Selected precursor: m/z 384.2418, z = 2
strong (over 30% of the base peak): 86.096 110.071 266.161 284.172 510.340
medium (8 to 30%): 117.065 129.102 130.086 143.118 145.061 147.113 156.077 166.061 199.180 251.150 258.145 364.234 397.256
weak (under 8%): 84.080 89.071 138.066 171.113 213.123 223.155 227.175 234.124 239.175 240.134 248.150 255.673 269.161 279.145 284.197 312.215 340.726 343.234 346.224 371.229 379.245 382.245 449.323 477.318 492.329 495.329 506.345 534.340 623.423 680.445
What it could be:
* SGLIIHK (near certain)
Mods: none
Monoisotopic mass: 766.4701 Da
Matched intensity: 90%
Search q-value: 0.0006
Order not shown by the fragments: none
Matched peaks:
- L/I immonium, 86.096
- y2, 284.172
- H immonium, 110.071
- y2-H2O, 266.161
- y4, 510.340
- y3, 397.256
- IH internal, 251.150
- a2, 117.065
- b2, 145.061
- b3, 258.145
- IIH internal, 364.234
- GL-CO internal, 143.118
- y1, 147.113
- LI-CO internal, 199.180
- y1-NH3, 130.086
- y1-H2O, 129.102
- y6, 680.445
- y5, 623.423
- K-NH3 immonium, 84.080
- GLI internal, 284.197
- LI internal, 227.175
- IH-CO internal, 223.155
- y6²⁺, 340.726
- GL internal, 171.113
- y3-H2O, 379.245
- y5²⁺, 312.215
- b4, 371.229
- a4, 343.234
- LIIH internal, 477.318
- y4-H2O, 492.329
- y4²⁺, 255.673
- b3-H2O, 240.134

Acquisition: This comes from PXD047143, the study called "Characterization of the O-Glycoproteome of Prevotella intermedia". Sample source (organism): Prevotella intermedia ATCC 25611 = DSM 20706. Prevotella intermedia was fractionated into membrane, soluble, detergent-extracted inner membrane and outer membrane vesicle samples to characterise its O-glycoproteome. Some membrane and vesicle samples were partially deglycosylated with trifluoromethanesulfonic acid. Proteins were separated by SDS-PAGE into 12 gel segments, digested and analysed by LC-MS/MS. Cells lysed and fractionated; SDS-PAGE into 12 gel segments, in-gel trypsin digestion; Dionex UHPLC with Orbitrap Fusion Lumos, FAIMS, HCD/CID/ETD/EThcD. Sample details: strain: ATCC 25611. Peptides were produced with trypsin as the protease. Acquisition instrument: Orbitrap Fusion Lumos.